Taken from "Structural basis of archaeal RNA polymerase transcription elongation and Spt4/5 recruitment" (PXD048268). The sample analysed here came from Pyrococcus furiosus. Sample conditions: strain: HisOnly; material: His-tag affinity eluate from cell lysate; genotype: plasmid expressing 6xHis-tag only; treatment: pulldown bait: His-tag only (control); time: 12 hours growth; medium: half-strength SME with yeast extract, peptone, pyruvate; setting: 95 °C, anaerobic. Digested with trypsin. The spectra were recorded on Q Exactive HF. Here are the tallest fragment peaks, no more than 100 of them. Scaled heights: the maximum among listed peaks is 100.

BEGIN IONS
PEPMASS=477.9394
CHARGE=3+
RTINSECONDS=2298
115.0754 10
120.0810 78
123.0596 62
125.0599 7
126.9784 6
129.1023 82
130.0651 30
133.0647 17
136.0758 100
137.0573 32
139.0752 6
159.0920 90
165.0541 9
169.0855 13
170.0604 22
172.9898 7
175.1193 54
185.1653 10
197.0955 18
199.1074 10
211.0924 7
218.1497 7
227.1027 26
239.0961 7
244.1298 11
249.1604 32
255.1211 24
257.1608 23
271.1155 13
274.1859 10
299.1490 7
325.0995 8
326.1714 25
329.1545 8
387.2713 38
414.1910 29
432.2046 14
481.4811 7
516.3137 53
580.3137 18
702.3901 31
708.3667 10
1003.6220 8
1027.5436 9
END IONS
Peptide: YIKPEVWEIVR
Confidence: 0.99
Other candidates: n/a
Elemental formula: C69H106N16O17
Calculated monoisotopic mass: 1430.7922 Da
Error: +2.9 ppm
Matched intensity: 46%
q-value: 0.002
Taxon: Pyrococcus furiosus
Stretches of unproven order: Y1-K3, P4-V6
Peak labels:
| m/z | ion |
|---|---|
| 136.0758 | immonium Y |
| 159.0920 | immonium W |
| 175.1193 | y(1) |
| 199.1074 | int. PE-CO |
| 227.1027 | int. PE |
| 249.1604 | a(2) |
| 257.1608 | y(2)-NH3 |
| 274.1859 | y(2) |
| 326.1714 | int. PEV |
| 387.2713 | y(3) |
| 516.3137 | y(4) |
| 702.3901 | y(5) |
| 1027.5436 | y(8) |